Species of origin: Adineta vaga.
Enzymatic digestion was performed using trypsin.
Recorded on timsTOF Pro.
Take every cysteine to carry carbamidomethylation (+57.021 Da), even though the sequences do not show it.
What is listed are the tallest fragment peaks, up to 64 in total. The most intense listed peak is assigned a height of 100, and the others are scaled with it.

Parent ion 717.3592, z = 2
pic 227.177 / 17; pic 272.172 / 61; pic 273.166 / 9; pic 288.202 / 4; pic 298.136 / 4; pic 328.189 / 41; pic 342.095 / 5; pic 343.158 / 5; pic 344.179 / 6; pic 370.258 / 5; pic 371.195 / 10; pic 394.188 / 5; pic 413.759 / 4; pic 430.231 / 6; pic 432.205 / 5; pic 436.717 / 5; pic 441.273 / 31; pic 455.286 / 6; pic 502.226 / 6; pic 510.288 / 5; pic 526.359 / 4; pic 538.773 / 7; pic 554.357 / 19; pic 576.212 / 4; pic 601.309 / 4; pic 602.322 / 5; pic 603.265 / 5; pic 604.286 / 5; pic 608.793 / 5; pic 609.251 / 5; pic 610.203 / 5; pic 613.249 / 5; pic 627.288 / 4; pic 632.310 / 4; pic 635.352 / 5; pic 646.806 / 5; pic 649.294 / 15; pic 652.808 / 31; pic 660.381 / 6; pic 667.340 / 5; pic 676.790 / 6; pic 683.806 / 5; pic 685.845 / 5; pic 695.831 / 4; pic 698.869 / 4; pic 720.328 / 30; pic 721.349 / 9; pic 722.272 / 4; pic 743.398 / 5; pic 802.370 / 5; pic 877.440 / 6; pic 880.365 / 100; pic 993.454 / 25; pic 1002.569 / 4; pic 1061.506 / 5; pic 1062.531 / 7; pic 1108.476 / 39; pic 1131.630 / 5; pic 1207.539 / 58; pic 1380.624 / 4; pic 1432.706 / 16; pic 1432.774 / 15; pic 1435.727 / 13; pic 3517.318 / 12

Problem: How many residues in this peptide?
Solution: Length: 12 residues.

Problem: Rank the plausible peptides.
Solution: IIVDICAFDDPR (0.99)

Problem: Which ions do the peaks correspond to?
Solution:
  880.365 y7+
  272.172 y2+
  1207.539 y10+
  328.189 int(IVD)
  1108.476 y9+
  441.273 b4+
  720.328 y6+
  993.454 y8+
  554.357 b5+
  227.177 b2+
  649.294 y5+
  502.226 y4+
  604.286 y10++
  526.359 a5+

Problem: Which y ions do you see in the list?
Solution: y2, y4, y5, y6, y7, y8, y9 and y10.

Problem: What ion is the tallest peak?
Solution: The ion observed at m/z 880.365 is y7+. It represents the last 7 residues (CAFDDPR), charge 1+.

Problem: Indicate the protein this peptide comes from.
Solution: Carotenoid oxygenase (OKA104_LOCUS8838, A0A818QQJ9, Adineta steineri), residues 369 to 380; it is shared, with other genes numbering 4.

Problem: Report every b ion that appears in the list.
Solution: b2, b4 and b5.